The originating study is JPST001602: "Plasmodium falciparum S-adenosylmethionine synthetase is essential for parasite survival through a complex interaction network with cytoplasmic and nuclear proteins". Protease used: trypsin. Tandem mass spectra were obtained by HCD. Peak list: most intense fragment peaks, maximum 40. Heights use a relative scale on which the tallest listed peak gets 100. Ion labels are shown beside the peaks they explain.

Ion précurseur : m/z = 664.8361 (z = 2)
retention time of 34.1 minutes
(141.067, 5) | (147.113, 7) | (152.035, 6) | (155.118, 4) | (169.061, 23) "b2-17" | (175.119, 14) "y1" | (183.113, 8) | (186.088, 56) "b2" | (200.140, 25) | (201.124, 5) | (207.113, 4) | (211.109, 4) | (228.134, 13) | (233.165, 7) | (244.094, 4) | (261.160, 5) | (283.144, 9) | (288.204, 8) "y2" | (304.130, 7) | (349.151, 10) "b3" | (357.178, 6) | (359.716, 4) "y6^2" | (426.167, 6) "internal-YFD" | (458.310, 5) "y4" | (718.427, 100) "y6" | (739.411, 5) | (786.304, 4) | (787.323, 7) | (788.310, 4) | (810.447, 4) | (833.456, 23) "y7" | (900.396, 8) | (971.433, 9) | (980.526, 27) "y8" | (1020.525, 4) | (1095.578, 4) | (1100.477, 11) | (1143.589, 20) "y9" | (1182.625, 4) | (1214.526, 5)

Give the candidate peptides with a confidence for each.
- GQYFDPYGIIR, confident

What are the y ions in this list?
y1, y2, y4, y6, y7, y8 and y9.

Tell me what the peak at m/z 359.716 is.
The annotation at m/z 359.716 is y6^2, which stands for the last 6 residues (PYGIIR), charge 2+.

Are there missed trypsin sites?
No site was missed.